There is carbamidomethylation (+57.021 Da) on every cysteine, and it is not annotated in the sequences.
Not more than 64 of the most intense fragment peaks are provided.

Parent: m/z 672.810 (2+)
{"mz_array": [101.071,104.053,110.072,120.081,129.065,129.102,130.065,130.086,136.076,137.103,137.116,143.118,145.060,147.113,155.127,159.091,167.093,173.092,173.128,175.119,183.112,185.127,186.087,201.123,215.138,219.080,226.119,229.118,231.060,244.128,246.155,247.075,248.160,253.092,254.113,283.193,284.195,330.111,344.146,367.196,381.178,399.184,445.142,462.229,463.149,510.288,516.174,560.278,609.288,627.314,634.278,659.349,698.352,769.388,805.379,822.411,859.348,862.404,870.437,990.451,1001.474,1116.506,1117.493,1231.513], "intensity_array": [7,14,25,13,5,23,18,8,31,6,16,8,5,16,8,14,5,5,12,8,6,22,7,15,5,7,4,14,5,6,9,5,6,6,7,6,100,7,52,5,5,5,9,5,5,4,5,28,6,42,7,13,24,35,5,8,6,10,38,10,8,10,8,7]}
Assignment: IDDMTAAPMDVR(+10)
Estimated probability: 0.99
Lower-ranked matches: none in contention
Mods: a heavy SILAC label on R12 | Molecular formula: C48[13C]6H91N11[15N]4O20S2 | Intensity explained: 49% | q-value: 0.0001 | Order not shown by the fragments: I1-D2, P8-D10
Peak identities: 104.053 M immonium, 173.092 TA internal, 185.127 y1, 201.123 a2, 219.080 DM-CO internal, 226.119 TAA-H2O internal, 229.118 b2, 231.060 DD internal, 244.128 TAA internal, 247.075 DM internal, 284.195 y2, 344.146 b3, 463.149 DDMT internal, 627.314 y5, 698.352 y6, 769.388 y7, 870.437 y8, 1001.474 y9, 1116.506 y10

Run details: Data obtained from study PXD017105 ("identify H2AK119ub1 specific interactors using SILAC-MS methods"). The sample originates from Homo sapiens. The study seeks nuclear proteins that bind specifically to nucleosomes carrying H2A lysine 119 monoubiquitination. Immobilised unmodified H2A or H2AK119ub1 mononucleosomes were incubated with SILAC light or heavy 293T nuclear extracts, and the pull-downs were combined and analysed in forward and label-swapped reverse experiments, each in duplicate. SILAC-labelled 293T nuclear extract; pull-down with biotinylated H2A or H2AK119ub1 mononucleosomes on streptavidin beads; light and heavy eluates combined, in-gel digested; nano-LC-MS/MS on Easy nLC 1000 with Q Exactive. Experimental condition: strain: HEK293T; material: nuclear extract pull-down; extract: mononucleosome pull-down, in-gel digest; bait: H2AK119ub1 mononucleosome and unmodified H2A mononucleosome mixed. Proteins were proteolysed with trypsin. Mass spectrometer Q Exactive, fragmentation HCD.